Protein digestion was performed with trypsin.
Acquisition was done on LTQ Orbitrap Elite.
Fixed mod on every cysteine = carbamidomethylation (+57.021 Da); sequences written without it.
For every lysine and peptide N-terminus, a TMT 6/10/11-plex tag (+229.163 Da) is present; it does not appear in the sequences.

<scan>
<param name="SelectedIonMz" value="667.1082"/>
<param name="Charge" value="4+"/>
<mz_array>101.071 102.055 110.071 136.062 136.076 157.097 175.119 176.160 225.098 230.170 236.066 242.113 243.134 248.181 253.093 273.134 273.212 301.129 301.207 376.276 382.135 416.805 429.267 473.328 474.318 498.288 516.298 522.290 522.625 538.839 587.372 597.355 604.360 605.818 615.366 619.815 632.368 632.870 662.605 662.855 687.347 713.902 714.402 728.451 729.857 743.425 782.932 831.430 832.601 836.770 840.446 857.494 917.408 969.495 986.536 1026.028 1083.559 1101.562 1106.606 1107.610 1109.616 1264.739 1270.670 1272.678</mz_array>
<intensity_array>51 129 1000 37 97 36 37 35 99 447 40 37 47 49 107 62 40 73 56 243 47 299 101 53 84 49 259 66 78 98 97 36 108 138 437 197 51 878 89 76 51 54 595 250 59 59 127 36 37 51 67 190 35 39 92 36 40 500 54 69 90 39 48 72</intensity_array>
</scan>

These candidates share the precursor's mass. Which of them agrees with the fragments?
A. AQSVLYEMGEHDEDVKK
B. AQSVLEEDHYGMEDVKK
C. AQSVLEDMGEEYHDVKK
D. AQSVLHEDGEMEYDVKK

B. Ion matches (b and y): 13 for A, 25 for B, 13 for C and 12 for D.

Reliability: 0.99
Explained peaks:
mz,ion
101.071,immonium Q
102.055,immonium E
110.071,immonium H
136.076,immonium Y
225.098,internal-DH-CO
230.170,cleaved tag
243.134,internal-LE
253.093,internal-DH
273.134,internal-HY-CO
273.212,a1
301.129,internal-HY
301.207,b1
376.276,y1
382.135,internal-EDH
416.805,y3++
429.267,b2
474.318,y4++
498.288,b3-H2O
516.298,b3
522.290,y9+++
522.625,y9+++ isotope
538.839,y5++
587.372,a4
597.355,b4-H2O
604.360,y6++
615.366,b4
619.815,b9++
632.870,y7++
662.605,p-H2O++++
662.855,p-NH3++++
714.402,y8++
728.451,b5
729.857,b11++
782.932,y9++
832.601,y3
840.446,y10++
857.494,b6
917.408,b14++
969.495,y12++
986.536,b7
1026.028,y13++
1083.559,b8-H2O
1101.562,b8
1264.739,y7